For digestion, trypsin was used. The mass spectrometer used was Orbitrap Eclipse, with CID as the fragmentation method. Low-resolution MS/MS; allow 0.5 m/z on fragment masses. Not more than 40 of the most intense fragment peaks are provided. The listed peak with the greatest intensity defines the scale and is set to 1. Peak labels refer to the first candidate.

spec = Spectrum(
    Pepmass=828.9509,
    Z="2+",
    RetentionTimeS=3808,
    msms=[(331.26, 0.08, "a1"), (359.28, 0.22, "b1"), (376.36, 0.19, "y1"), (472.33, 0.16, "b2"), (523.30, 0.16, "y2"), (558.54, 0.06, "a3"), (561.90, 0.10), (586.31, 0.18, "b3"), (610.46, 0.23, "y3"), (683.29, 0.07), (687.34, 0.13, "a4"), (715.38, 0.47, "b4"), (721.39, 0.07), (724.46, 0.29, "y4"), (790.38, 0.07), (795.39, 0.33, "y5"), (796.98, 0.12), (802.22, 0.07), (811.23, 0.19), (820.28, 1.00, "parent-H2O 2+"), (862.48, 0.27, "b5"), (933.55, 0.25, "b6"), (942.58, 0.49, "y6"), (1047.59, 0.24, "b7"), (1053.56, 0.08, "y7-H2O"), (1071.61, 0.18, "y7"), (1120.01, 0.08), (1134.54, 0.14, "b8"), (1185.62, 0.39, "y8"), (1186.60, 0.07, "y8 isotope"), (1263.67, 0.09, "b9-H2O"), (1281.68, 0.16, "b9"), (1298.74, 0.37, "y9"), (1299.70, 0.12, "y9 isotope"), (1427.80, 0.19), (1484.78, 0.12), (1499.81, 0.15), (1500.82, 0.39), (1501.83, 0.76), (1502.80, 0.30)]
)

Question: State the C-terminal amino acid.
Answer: Lysine, i.e. K.

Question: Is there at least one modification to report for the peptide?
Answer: Yes, as follows: a TMT 6/10/11-plex tag on the N-terminus and a TMT 6/10/11-plex tag on K10.

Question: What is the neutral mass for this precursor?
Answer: Mass (neutral) 1655.887 Da, computed as (m/z − 1.00728) × 2.

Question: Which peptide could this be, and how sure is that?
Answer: [TMT6plex]-ELNEFANSFK[TMT6plex] - almost certain

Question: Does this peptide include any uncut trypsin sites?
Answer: No, none.